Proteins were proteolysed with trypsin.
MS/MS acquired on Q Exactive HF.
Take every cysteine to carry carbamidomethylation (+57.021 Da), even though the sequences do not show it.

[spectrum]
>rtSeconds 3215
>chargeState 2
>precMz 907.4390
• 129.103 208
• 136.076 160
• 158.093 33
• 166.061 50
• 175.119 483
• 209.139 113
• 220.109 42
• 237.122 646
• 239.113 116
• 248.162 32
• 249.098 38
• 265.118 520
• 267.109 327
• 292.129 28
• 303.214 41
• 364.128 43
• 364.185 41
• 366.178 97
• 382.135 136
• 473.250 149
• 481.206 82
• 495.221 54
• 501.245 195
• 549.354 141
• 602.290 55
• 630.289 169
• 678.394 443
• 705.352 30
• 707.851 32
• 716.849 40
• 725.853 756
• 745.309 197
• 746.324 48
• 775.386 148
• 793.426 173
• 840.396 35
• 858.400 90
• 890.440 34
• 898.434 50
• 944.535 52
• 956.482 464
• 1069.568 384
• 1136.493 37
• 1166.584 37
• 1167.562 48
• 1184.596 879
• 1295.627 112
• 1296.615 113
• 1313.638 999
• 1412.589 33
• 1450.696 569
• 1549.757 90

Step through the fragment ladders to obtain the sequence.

Since the precursor at m/z 907.4390 has charge 2+, its neutral mass is 1812.863 Da.

y ladder, read from the C-terminal end, beginning with water plus a proton (19.018):
y1 175.119: +156.101 = R
y2 303.214: +128.095 = K
y4 549.354: +246.140 = possibly F + V (order not shown)
y5 678.394: +129.040 = E
y6 793.426: +115.032 = D
y7 956.482: +163.056 = Y
y8 1069.568: +113.086 = L/I
y9 1184.596: +115.028 = D
y10 1313.638: +129.042 = E
y11 1450.696: +137.058 = H
y12 1549.757: +99.061 = V
Difference between MH+ and the last y ion: 264.11 = possibly T + Y (order not shown)

b ladder from the N-terminus, baseline proton = 1.007:
b2 265.118: +264.111 = possibly T + Y (order not shown)
b3 364.185: +99.067 = V
b4 501.245: +137.060 = H
b5 630.289: +129.044 = E
b6 745.309: +115.020 = D
b7 858.400: +113.091 = L/I
b9 1136.493: +278.093 = possibly D + Y, or F + M, or M + M(+15.99) (order not shown)
b11 1412.589: +276.096 = possibly E + F, or E + M(+15.99) (order not shown)
From the last b ion to the whole peptide (MH+ - H2O): 383.27 = an unassigned stretch

Joining the ladders at b 1412.589 and y 549.354: 147.07 = F
Joining the ladders at b 1412.589 and y 303.214: 99.07 = V

These steps get as far as [264.111]VHEDLYDEFVKR, leaving the gaps open. Mass does not tell L from I, so L stands for either.

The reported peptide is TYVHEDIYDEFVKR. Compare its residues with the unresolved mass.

TY weighs 264.111, for the gap of 264.111.
The peptide's calculated mass is 1812.868 Da.

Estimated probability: 99%
Peaks accounted for: 136.076: imm Y; 158.093: y1-NH3; 175.119: y1; 237.122: a2; 239.113: int HE-CO; 249.098: int HE-H2O; 265.118: b2; 267.109: int HE; 303.214: y2; 364.128: int HED-H2O; 364.185: b3; 366.178: int VHE; 382.135: int HED; 473.250: a4; 481.206: int VHED; 495.221: int HEDI; 501.245: b4; 549.354: y4; 602.290: a5; 630.289: b5; 678.394: y5; 716.849: y11-H2O++; 725.853: y11++; 745.309: b6; 775.386: y12++; 793.426: y6; 840.396: b7-H2O; 858.400: b7; 898.434: prec-H2O++; 956.482: y7; 1069.568: y8; 1136.493: b9; 1166.584: y9-H2O; 1167.562: y9-NH3; 1184.596: y9; 1295.627: y10-H2O; 1296.615: y10-NH3; 1313.638: y10; 1412.589: b11; 1450.696: y11; 1549.757: y12